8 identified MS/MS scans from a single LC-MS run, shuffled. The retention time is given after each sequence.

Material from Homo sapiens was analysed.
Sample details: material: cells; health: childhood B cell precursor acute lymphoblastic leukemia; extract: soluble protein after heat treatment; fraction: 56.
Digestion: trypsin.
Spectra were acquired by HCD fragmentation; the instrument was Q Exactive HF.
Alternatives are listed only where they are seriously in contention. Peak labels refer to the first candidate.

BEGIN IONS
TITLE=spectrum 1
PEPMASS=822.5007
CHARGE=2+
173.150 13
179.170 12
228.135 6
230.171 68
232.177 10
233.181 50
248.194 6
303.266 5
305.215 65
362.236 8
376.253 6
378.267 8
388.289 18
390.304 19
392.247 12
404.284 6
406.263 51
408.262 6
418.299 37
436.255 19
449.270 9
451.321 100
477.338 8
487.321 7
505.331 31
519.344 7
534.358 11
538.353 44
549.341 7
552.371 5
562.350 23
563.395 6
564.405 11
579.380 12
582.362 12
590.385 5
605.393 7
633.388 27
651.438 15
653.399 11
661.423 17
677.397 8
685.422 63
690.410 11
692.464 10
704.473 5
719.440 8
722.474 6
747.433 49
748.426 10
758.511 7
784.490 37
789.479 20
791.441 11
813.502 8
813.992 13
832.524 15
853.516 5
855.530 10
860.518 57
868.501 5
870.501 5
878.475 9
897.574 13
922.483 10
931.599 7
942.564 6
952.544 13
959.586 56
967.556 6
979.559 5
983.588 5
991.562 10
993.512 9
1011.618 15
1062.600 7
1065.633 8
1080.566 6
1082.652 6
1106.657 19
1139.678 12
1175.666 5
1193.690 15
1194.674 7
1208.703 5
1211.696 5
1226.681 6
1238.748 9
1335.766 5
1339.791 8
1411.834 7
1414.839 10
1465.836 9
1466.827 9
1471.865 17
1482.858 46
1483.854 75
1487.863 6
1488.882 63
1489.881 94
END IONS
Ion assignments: y1 451.321; y2 538.353; y3 685.422; y4 784.490; y5 897.574; y6 1011.618; y7 1139.678; y8 1238.748; b1 406.263; b2 505.331; b3 633.388; b4 747.433; b5 860.518; b6 959.586; b7 1106.657; b8 1193.690; b2-H2O 487.321; b6-NH3 942.564; b8-H2O 1175.666; a1 378.267; a2 477.338; a3 605.393; a4 719.440; a5 832.524; p-H2O 2+ 813.502; p-NH3 2+ 813.992; tag ion 305.215
Proposed sequence: (+304.21)-TVQNLVFSK(+304.21)
Chance of being right: 99%
RT (min): 43.9

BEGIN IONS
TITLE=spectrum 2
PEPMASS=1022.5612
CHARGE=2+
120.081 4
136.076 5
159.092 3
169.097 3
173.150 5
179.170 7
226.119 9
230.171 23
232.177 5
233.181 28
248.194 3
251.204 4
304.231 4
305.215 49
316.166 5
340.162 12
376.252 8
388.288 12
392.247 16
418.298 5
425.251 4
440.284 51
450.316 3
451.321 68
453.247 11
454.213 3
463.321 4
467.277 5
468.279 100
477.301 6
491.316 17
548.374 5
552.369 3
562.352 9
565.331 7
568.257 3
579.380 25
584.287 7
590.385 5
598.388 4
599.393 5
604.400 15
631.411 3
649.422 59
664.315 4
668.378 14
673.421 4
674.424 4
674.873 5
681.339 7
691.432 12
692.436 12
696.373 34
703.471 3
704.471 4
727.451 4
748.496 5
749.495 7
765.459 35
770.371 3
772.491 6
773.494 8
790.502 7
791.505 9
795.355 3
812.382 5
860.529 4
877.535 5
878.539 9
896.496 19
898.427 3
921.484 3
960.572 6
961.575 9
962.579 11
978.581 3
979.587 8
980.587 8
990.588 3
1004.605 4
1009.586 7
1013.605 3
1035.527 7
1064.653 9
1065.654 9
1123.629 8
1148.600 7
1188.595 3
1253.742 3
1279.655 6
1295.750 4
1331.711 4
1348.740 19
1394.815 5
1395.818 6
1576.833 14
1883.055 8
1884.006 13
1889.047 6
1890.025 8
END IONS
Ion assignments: y1 451.321; y2 579.380; y3 765.459; y4 896.496; y5 1009.586; y6 1123.629; y8 1348.740; y8 2+ 674.873; y10 1576.833; b1 468.279; b2 565.331; b3 696.373; b5 921.484; b6 1035.527; b8 1279.655; y2-NH3 562.352; y8-NH3 1331.711; a1 440.284; a3 668.378; int. PQ 226.119; int. PQN 340.162; int. PQNL 453.247; int. PMPQ 454.213; int. PMPQN 568.257; int. PQNLM 584.287; int. PMPQNL 681.339; int. PQNLMW 770.371; immonium Y 136.076; immonium W 159.092; tag ion 305.215
Proposed sequence: (+304.21)-YPMPQNLMWQK(+304.21)
Chance of being right: 99%
RT (min): 49.3

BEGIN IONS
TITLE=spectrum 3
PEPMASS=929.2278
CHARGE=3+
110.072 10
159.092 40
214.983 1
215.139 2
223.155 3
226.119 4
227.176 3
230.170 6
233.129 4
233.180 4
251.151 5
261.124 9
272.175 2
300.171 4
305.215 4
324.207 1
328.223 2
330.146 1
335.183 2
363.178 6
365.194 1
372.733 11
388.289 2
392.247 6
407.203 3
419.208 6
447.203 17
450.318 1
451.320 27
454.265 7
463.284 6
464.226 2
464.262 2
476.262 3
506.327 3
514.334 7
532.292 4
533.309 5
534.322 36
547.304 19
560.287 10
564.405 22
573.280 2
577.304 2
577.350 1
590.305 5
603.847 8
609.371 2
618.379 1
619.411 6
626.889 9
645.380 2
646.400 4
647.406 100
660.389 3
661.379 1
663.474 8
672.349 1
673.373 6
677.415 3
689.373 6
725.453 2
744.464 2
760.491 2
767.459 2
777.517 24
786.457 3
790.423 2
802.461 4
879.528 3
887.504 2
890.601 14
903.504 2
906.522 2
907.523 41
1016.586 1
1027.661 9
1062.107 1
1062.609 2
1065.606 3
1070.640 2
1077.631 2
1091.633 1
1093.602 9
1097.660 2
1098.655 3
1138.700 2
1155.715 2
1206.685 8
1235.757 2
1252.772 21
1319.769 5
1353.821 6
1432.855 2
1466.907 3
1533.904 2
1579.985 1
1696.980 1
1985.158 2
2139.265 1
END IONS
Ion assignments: y1 451.320; y2 564.405; y3 663.474; y4 777.517; y5 890.601; y6 1027.661; y6 2+ 514.334; y7 1155.715; y8 1252.772; y8 2+ 626.889; y9 1353.821; y9 2+ 677.415; y10 1466.907; y11 1579.985; y15 2139.265; b1 392.247; b2 463.284; b3 534.322; b4 647.406; b5 744.464; b6 907.523; b7 1093.602; b8 1206.685; b9 1319.769; b10 1432.855; b11 1533.904; b16 2+ 1062.107; y4-NH3 760.491; y7-NH3 1138.700; y8-NH3 2+ 618.379; a3 506.327; a4 619.411; a6 879.528; a7 1065.606; int. LT 215.139; int. HL-CO 223.155; int. PQ 226.119; int. LL 227.176; int. PY-CO 233.129; int. HL 251.151; int. PY 261.124; int. WL-CO 272.175; int. WL 300.171; int. LLT 328.223; int. PQH 363.178; int. HLN 365.194; int. PYW 447.203; int. TPQH 464.226; int. HLNV 464.262; int. PQHL 476.262; int. IPYW 560.287; int. PQHLN 590.305; int. PYWLL 673.373; int. PQHLNV 689.373; int. PYWLLL 786.457; immonium H 110.072; immonium W 159.092; tag ion 305.215; b16 2+ isotope 1062.609
Proposed sequence: (+304.21)-SAAIPYWLLLTPQHLNVIK(+304.21)
Chance of being right: 99%
RT (min): 57.2

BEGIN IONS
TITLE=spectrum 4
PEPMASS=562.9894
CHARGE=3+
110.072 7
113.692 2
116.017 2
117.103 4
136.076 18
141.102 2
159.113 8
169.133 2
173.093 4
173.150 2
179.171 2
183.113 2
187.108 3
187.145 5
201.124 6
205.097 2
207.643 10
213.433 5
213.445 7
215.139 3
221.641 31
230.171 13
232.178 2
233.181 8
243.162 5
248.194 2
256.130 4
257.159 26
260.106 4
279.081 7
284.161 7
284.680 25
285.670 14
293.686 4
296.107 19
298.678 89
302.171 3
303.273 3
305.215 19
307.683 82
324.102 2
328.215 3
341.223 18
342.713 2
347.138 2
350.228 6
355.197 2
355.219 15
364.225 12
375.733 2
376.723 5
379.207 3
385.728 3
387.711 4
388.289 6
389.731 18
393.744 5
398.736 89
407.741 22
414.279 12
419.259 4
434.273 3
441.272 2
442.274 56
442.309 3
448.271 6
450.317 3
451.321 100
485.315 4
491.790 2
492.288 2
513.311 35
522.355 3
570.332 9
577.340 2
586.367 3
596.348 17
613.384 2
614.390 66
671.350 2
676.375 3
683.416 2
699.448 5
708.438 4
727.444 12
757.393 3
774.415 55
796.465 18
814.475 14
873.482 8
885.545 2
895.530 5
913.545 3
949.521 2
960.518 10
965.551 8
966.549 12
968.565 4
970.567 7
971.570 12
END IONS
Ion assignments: y1 451.321; y2 614.390; y3 774.415; y3 2+ 387.711; y4 873.482; y5 960.518; b1 442.274; b1 2+ 221.641; b2 513.311; b2 2+ 257.159; b3 2+ 307.683; b4 727.444; b4 2+ 364.225; b5 814.475; b5 2+ 407.741; b6 913.545; y3-NH3 757.393; b3-H2O 596.348; b3-H2O 2+ 298.678; b4-H2O 2+ 355.219; b5-H2O 796.465; b5-H2O 2+ 398.736; b6-H2O 895.530; b6-H2O 2+ 448.271; a1 414.279; a2 485.315; a3 586.367; a4 699.448; a6 885.545; int. SV-CO 159.113; int. AT 173.093; int. LS-H2O 183.113; int. SV 187.108; int. TL-CO 187.145; int. LS 201.124; int. TL 215.139; int. VC(+57.02) 260.106; int. TLS-H2O 284.161; int. C(+57.02)Y-CO 296.107; int. TLS 302.171; int. C(+57.02)Y 324.102; int. SVC(+57.02) 347.138; immonium H 110.072; immonium Y 136.076; tag ion 305.215
Proposed sequence: (+304.21)-HATLSVC(+57.02)YK(+304.21)
Chance of being right: 99%
RT (min): 30.8

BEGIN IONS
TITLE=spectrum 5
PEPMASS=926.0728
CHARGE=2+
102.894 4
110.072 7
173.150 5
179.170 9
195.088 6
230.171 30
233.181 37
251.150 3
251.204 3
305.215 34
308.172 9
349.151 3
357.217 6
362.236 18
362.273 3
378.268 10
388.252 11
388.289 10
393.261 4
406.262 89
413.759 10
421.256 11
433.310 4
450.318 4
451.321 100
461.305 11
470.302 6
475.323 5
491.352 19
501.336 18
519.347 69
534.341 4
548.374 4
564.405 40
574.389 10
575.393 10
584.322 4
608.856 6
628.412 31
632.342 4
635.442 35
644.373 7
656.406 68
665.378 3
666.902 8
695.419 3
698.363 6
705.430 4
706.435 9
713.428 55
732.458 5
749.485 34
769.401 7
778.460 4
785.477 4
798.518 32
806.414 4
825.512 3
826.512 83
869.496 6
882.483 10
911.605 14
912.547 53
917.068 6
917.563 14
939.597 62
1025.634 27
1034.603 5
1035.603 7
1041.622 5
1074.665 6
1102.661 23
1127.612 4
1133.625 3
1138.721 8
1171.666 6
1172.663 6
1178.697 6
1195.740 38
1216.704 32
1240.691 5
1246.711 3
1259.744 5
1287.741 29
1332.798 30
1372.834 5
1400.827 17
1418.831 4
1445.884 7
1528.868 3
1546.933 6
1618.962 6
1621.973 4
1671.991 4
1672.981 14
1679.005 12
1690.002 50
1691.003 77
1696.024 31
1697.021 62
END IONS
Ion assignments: y1 451.321; y2 564.405; y3 635.442; y4 749.485; y5 912.547; y6 1025.634; y7 1138.721; y8 1195.740; y9 1332.798; y9 2+ 666.902; y10 1445.884; b1 406.262; b2 519.347; b3 656.406; b4 713.428; b5 826.512; b5 2+ 413.759; b6 939.597; b6 2+ 470.302; b7 1102.661; b8 1216.704; b8 2+ 608.856; b9 1287.741; b9 2+ 644.373; b10 1400.827; y1-H2O 433.310; y4-NH3 732.458; b2-H2O 501.336; b4-H2O 695.419; a1 378.268; a2 491.352; a3 628.412; a5 798.518; a6 911.605; a7 1074.665; a9 1259.744; a10 1372.834; p-H2O 2+ 917.068; p-NH3 2+ 917.563; int. HG 195.088; int. IH 251.150; int. IHG 308.172; int. YNA 349.151; int. IHGL 421.256; immonium H 110.072; tag ion 305.215
Proposed sequence: (+304.21)-TIHGLIYNALK(+304.21)
Chance of being right: 99%
RT (min): 42.0

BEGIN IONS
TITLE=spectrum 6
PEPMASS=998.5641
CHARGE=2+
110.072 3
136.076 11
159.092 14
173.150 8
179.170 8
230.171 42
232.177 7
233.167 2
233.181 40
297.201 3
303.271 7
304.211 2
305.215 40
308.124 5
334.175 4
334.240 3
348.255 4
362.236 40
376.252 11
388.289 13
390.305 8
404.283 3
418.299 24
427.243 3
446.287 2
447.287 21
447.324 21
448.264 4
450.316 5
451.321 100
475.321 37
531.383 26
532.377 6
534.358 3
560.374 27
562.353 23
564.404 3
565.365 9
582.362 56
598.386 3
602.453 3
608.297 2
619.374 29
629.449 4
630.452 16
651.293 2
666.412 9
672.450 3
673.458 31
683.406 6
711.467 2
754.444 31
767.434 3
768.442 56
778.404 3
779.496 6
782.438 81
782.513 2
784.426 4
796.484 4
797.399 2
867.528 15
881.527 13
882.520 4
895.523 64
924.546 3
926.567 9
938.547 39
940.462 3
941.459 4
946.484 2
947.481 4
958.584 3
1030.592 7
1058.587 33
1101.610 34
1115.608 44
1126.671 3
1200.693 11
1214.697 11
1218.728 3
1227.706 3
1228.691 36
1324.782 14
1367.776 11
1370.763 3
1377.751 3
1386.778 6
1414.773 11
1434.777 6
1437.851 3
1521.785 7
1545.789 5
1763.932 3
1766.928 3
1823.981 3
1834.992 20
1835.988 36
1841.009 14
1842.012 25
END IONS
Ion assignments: y1 451.321; y2 582.362; y3 768.442; y4 881.527; y5 938.547; y6 1101.610; y7 1214.697; y8 1377.751; y9 1434.777; b1 362.236; b2 475.321; b3 562.353; b4 619.374; b5 782.438; b6 895.523; b7 1058.587; b8 1115.608; b9 1228.691; b10 1414.773; a1 334.240; a2 447.324; a3 534.358; a5 754.444; a6 867.528; a7 1030.592; a9 1200.693; a10 1386.778; int. SGY 308.124; int. GYI 334.175; immonium Y 136.076; immonium W 159.092; tag ion 305.215
Proposed sequence: (+304.21)-GISGYIYGLWMK(+304.21)
Chance of being right: 99%
Likely co-fragmented peptide: (+304.21)-AAILPTSIFLTNK(+304.21)/2 at m/z 999.12, with b2 447.287; b3 560.374; y2 565.365; y3 666.412; b4 673.458; y4 779.496; y5 926.567; y9 1324.782
RT (min): 57.0

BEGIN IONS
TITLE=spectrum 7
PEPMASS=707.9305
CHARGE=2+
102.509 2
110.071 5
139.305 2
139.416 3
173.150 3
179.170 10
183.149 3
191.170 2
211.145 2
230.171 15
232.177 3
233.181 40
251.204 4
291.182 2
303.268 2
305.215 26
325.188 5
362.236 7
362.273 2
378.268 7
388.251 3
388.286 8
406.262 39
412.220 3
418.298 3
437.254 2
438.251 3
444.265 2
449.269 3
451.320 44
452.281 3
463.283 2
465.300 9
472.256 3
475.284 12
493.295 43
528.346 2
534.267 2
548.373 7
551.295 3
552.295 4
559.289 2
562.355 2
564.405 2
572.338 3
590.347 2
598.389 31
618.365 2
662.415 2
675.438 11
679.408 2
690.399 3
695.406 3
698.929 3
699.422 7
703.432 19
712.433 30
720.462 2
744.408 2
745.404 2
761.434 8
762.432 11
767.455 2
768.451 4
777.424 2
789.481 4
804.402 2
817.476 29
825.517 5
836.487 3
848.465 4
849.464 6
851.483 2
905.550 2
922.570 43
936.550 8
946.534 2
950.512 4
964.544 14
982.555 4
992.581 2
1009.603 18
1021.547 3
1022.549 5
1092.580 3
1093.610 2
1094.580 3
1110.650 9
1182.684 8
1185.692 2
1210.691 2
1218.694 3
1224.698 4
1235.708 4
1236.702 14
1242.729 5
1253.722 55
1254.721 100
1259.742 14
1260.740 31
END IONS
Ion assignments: y1 451.320; y2 598.389; y3 712.433; y4 825.517; y5 922.570; y6 1009.603; b1 406.262; b2 493.295; b3 590.347; b4 703.432; b5 817.476; b6 964.544; y3-NH3 695.406; y5-NH3 905.550; y6-NH3 992.581; b2-H2O 475.284; b3-H2O 572.338; b6-H2O 946.534; a1 378.268; a2 465.300; a3 562.355; a4 675.438; a5 789.481; a6 936.550; p-H2O 2+ 698.929; p-NH3 2+ 699.422; int. PL-CO 183.149; int. PL 211.145; int. PLN 325.188; int. SPLN 412.220; int. PLNF 472.256; tag ion 305.215
Proposed sequence: (+304.21)-TSPLNFK(+304.21)
Chance of being right: 99%
RT (min): 38.8

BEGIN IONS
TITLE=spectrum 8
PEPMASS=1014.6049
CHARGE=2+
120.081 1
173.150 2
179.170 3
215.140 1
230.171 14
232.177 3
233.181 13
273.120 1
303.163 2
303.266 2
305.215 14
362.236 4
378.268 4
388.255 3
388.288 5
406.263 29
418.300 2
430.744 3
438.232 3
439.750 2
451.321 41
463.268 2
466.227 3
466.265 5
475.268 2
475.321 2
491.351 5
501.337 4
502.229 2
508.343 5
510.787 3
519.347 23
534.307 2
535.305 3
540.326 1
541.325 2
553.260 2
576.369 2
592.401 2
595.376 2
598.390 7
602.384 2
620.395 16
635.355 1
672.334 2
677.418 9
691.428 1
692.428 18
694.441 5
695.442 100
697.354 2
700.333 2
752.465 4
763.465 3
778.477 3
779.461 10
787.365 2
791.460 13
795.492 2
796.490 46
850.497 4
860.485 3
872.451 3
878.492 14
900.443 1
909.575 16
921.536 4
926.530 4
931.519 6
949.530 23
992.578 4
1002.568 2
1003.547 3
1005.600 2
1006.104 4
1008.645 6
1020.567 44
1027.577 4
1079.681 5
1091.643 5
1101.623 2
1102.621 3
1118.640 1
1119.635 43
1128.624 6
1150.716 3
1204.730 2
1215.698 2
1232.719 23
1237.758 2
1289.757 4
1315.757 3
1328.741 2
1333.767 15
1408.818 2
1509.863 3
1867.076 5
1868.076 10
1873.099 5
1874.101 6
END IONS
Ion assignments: y1 451.321; y2 598.390; y3 695.442; y4 796.490; y5 909.575; y6 1008.645; y7 1079.681; y8 1150.716; y9 1237.758; y11 1408.818; y12 1509.863; b1 406.263; b2 519.347; b3 620.395; b4 677.418; b5 791.460; b6 878.492; b7 949.530; b8 1020.567; b9 1119.635; b10 1232.719; b11 1333.767; y4-H2O 778.477; y4-NH3 779.461; b2-H2O 501.337; b3-H2O 602.384; b6-H2O 860.485; b7-H2O 931.519; b8-NH3 1003.547; b9-H2O 1101.623; b10-NH3 1215.698; b11-H2O 1315.757; a1 378.268; a2 491.351; a3 592.401; a5 763.465; a6 850.497; a7 921.536; a8 992.578; a9 1091.643; a10 1204.730; p-H2O 2+ 1005.600; int. IT 215.140; int. TGN 273.120; immonium F 120.081; tag ion 305.215; p-H2O 2+ isotope 1006.104; b9-H2O isotope 1102.621
Proposed sequence: (+304.21)-TITGNSAAVITPFK(+304.21)
Chance of being right: 99%
RT (min): 47.1